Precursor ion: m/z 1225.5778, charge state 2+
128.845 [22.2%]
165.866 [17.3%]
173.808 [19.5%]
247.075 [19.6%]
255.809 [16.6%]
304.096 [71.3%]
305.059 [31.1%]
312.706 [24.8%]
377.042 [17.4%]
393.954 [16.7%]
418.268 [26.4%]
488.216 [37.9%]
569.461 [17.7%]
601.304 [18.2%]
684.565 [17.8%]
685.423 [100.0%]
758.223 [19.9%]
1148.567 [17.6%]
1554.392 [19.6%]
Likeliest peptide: DMGIALEEAELM(+15.99)GEEMPGLSLAK (65%) / DMGIALEEAELMGEEM(+15.99)PGLSLAK (25%)
Localization is not certain.
Protein: Uncharacterized oxidoreductase YkwC (ykwC, O34948) | Protein's organism: Bacillus subtilis | Measured neutral mass: 2449.141 Da
What each peak is for the leading candidate:
418.268,y4
685.423,y7 +PGL
247.075,b2 +DM
304.096,b3 +G
488.216,b5 +IA
601.304,b6 +L

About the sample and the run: The sample was obtained from Bacillus subtilis subsp. subtilis str. 168. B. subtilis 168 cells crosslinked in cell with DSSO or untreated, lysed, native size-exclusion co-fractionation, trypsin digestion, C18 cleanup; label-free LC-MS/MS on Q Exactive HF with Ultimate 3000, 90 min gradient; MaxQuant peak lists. Experimental condition: strain: 168. Digest: trypsin.